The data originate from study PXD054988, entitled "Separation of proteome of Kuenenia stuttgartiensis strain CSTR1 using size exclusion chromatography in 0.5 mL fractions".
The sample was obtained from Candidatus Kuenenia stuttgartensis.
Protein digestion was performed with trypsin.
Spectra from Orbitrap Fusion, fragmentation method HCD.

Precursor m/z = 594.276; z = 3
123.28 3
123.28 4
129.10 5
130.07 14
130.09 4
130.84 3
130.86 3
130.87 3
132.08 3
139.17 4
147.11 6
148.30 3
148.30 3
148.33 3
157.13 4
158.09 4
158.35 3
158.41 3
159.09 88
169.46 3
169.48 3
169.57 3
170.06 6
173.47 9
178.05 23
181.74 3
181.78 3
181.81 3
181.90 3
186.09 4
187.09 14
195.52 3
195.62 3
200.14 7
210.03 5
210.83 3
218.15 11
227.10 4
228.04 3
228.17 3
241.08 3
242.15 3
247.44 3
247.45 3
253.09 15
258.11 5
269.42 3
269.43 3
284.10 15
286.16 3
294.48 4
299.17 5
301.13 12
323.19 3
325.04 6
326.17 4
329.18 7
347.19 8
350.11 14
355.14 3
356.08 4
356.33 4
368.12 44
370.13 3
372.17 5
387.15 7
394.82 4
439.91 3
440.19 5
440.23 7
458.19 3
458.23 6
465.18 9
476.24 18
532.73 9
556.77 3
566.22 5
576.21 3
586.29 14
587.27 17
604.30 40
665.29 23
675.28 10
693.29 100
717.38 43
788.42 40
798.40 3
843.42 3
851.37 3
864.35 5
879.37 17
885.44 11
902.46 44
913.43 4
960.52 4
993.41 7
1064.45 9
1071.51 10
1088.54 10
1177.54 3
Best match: HDDPEVWNAIQEEAK
Match confidence: 99%
Elemental formula: C77H113N21O28 | Theoretical neutral mass: 1779.8064 Da | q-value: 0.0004 | Source protein: Serine hydroxymethyltransferase (glyA, A0A2C9CE24) | Position in protein: 6-20 | Organism: Kuenenia stuttgartiensis | Residues the ladder does not order: H1-D2, E5-V6
Fragment annotation:
129.10	y1-H2O+
130.09	y1-NH3+
147.11	y1+
158.09	internal NA-CO
159.09	W immonium
186.09	internal NA
200.14	y2-H2O+
218.15	y2+
227.10	internal PE
242.15	internal IQ
253.09	b2+
258.11	internal QE
286.16	internal VW
299.17	internal NAI
301.13	internal WN
326.17	internal PEV
329.18	y3-H2O+
347.19	y3+
350.11	b3-H2O+
368.12	b3+
372.17	internal WNA
387.15	internal QEE
440.19	b7++
458.19	internal QEEA
458.23	y4-H2O+
465.18	b4+
476.24	y4+
532.73	b9++
576.21	b5-H2O+
586.29	y5-H2O+
587.27	y5-NH3+
604.30	y5+
665.29	a6+
675.28	b6-H2O+
693.29	b6+
717.38	y6+
788.42	y7+
851.37	a7+
879.37	b7+
885.44	y8-NH3+
902.46	y8+
993.41	b8+
1064.45	b9+
1071.51	y9-NH3+
1088.54	y9+
1177.54	b10+